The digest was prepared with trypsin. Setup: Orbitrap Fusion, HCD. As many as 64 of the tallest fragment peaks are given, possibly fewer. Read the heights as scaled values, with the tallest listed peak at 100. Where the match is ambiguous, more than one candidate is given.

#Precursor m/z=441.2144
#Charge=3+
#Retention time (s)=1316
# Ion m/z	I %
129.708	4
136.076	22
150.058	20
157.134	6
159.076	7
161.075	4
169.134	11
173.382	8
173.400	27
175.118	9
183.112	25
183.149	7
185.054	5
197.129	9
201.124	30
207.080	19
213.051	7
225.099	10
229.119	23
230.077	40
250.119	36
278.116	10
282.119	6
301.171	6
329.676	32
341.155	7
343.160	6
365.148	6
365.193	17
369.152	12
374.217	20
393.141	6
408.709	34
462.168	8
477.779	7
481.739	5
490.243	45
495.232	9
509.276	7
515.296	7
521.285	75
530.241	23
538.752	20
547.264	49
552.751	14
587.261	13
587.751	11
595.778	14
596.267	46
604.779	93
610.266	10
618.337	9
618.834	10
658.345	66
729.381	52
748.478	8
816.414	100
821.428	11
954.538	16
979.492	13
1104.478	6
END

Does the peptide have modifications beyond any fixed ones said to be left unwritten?
None to report.

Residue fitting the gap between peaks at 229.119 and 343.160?
The two peaks differ by 114.041; this matches asparagine (N), residue mass 114.043.

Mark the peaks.
  175.118 y1
  374.217 y3
  521.285 y4
  658.345 y5
  329.676 y5++
  729.381 y6
  365.193 y6++
  816.414 y7
  408.709 y7++
  490.243 y8++
  547.264 y9++
  604.779 y10++
  229.119 b2
  343.160 b3
  595.778 y10-H2O++
  596.267 y10-NH3++
  201.124 a2
  159.076 internal-SA
  230.077 internal-DN
  250.119 internal-NY-CO
  278.116 internal-NY
  365.148 internal-NYS
  393.141 internal-DNY
  136.076 immonium Y

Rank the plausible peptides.
LDNYSAHFQAR - confident, 99%

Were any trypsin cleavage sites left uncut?
None were missed.

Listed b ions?
b2 and b3.